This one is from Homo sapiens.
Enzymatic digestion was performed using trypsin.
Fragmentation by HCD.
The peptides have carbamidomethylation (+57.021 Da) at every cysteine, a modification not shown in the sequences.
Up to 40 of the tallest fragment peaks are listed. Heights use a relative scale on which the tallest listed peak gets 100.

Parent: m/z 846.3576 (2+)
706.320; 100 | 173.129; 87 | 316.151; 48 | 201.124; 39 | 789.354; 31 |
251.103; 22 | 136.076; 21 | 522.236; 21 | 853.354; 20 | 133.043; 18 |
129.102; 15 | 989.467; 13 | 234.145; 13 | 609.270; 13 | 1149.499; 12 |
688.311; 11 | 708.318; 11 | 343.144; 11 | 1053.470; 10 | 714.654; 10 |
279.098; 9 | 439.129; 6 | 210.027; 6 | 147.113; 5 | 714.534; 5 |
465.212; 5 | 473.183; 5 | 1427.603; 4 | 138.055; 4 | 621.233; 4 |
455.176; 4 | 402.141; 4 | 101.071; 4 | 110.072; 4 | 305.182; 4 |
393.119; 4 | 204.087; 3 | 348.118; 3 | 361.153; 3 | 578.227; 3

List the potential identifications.
TVDYCSIM[Oxidation]PSGCASK
How sure: 0.99

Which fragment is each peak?
129.102: y1-H2O
133.043: imm(C(cam))
136.076: imm(Y)
147.113: y1
173.129: a2
201.124: b2
234.145: y2
251.103: DY-CO internal
279.098: DY internal
305.182: y3
316.151: b3
343.144: CSI-H2O internal
361.153: CSI internal
439.129: DYC internal
465.212: y4
473.183: PSGCA internal
522.236: y5
609.270: y6
621.233: b5-H2O
688.311: y7-H2O
706.320: y7
789.354: y8-CH4SO
853.354: y8
989.467: y10-CH4SO
1053.470: y10
1149.499: y11-CH4SO
1427.603: y13-CH4SO

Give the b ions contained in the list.
b2 and b3.